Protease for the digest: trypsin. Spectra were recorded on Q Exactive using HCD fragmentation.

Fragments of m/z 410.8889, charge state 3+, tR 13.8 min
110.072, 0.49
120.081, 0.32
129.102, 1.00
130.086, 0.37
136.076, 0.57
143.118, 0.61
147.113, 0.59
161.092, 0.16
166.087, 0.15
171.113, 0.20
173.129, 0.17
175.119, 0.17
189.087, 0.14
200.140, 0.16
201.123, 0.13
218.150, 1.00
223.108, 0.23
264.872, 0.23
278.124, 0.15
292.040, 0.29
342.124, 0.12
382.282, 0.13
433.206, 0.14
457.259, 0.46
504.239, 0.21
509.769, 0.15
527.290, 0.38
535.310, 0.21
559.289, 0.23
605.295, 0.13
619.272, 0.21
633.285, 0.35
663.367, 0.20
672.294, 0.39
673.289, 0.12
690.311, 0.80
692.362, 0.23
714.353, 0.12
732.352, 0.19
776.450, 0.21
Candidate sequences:
#1 LGM[Oxidation]HLQSSTLK - 99%
Modified residues: oxidation on M3; Formula: C52H91N15O17S; Precursor mass error: +0.9 ppm; Backbone bonds with an ion: 7 of 10; Neutral mass: 1229.645 Da; Order not fixed by the main ion series: S7-L10
Peak assignments: 110.072 [immonium H], 129.102 [y1-H2O], 130.086 [y1-NH3], 143.118 [a2], 147.113 [y1], 171.113 [b2], 342.124 [int(GM[Oxidation]H)], 457.259 [y8++], 527.290 [y10-CH4SO++], 535.310 [y5], 559.289 [y10++], 663.367 [y6], 776.450 [y7]